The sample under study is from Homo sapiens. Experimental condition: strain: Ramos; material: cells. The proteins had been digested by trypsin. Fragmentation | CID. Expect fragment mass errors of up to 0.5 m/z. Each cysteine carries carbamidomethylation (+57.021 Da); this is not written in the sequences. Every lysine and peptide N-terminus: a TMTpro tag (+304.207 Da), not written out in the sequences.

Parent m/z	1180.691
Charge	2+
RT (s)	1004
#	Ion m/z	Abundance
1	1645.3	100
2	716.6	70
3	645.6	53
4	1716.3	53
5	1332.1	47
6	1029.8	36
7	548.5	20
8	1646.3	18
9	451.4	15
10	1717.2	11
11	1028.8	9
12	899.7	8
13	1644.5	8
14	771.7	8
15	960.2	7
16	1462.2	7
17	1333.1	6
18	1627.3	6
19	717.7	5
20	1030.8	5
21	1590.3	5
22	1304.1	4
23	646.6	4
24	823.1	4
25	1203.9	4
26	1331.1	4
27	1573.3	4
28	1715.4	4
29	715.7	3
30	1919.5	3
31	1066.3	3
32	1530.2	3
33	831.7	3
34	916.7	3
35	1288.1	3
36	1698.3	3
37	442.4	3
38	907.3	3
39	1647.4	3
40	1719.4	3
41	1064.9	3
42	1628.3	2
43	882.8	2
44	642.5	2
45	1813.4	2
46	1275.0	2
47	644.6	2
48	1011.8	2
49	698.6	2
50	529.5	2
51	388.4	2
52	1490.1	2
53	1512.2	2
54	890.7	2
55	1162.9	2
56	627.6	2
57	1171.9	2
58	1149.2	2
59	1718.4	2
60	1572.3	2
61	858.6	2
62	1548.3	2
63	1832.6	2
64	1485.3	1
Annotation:
- 451.4: y1
- 548.5: y2
- 645.6: y3
- 716.6: y4
- 831.7: y5
- 1029.8: y7
- 1462.2: y8
- 1590.3: y9
- 1719.4: y10
- 916.7: y11^2
- 1919.5: y12
- 960.2: y12^2
- 442.4: b1
- 529.5: b2
- 642.5: b3
- 771.7: b4
- 899.7: b5
- 1332.1: b6
- 1530.2: b8
- 1645.3: b9
- 1716.3: b10
- 1813.4: b11
- 627.6: y3-H2O
- 698.6: y4-H2O
- 1011.8: y7-H2O
- 882.8: b5-NH3
- 1627.3: b9-H2O
- 1698.3: b10-H2O
- 1304.1: a6
- 646.6: y3 13C
- 717.7: y4 13C
- 1030.8: y7 13C
- 1333.1: b6 13C
- 1628.3: b9-H2O 13C
- 1646.3: b9 13C
- 1717.2: b10 13C
Top candidate: HSLEQKPTDAPPK
Confidence: high, 99%
PTMs: only the fixed ones
Formula: C87[13C]21H177N21[15N]6O30
Calculated monoisotopic mass: 2359.3681 Da
Share of listed intensity explained: 87%
Bond coverage: 11 of 12
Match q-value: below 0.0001
Source protein: HLA class II histocompatibility antigen gamma chain (CD74, P04233)
Organism: Homo sapiens
Measured neutral mass: 2359.367 Da